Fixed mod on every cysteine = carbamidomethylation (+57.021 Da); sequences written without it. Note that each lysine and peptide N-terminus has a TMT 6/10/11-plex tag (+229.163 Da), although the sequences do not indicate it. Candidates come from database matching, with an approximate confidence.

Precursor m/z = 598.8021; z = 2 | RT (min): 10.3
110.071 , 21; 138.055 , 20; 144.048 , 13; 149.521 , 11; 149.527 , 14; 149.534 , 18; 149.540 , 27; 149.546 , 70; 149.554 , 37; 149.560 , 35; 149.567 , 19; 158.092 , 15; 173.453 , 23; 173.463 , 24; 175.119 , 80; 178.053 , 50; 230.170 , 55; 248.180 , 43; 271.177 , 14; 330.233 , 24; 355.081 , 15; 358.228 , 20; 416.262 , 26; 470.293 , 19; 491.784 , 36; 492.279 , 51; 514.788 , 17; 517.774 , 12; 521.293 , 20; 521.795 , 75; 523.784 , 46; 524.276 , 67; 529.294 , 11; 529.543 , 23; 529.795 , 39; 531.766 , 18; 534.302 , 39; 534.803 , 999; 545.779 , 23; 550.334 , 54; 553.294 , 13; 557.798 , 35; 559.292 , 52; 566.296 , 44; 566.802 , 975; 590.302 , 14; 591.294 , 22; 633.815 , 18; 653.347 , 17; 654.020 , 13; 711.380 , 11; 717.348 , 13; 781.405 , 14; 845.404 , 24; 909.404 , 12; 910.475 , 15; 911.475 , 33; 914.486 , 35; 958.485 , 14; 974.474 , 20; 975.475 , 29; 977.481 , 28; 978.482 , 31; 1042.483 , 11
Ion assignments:
175.119: y1
416.262: y3
358.228: b1
909.404: b5
158.092: y1-17
271.177: y2-17
717.348: b4-64
845.404: b5-64
958.485: b6-64
330.233: a1
566.802: parent-64^2
230.170: intact tag
Candidates:
#1 QM[Oxidation]M[Oxidation]EQLR (90%)
Mods: oxidation on M2 and oxidation on M3 | Chemical formula: C45[13C]4H86N13[15N]O16S2 | Calculated monoisotopic mass: 1195.5892 Da | Precursor mass error: +0.4 ppm | Matched intensity: 34% | Cleavages seen: 4 of 6 | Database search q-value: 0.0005 | Protein match: Testis-specific gene 10 protein (TSGA10, Q9BZW7) | Taxon: Homo sapiens

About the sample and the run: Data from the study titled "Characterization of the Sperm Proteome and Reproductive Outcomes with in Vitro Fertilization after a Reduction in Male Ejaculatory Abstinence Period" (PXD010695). The material is from Homo sapiens. Recorded for this sample: material: sperm from semen; clinical group: normal. Digested with trypsin. Acquisition: HCD on Orbitrap Fusion.